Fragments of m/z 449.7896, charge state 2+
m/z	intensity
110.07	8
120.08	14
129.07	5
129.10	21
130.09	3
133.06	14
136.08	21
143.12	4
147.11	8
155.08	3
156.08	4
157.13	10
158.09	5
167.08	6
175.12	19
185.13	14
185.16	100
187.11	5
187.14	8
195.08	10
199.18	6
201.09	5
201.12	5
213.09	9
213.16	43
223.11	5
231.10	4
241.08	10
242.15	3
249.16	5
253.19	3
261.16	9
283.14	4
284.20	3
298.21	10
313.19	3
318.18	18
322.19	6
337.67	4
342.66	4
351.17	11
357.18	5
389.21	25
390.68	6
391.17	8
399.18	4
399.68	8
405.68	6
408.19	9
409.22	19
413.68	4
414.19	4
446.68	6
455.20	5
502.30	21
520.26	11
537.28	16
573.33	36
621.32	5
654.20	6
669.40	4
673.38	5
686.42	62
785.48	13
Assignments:
147.11: y1
261.16: y2
318.18: y3
389.21: y4
502.30: y5
573.33: y6
686.42: y7
785.48: y8
213.16: b2
129.10: y1-H2O
130.09: y1-NH3
669.40: y7-NH3
185.16: a2
129.07: internal AG
242.15: internal LAG
284.20: internal VIA
298.21: internal IAL
313.19: internal ALAG
Call: IVIALAGNK
Assignment confidence: 0.99
Precursor mass error: -0.1 ppm | Matched intensity: 52% | Bond coverage: 8 of 8 | Peptide ends: one end was not made by the enzyme

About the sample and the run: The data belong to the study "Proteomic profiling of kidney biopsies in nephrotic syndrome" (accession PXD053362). The sample derives from Homo sapiens. Experimental condition: material: laser-microdissected kidney biopsy tissue (FFPE); clinical group: idiopathic nephrotic syndrome. Proteolytic enzyme: trypsin. Recorded with HCD fragmentation (instrument: Orbitrap Exploris 480).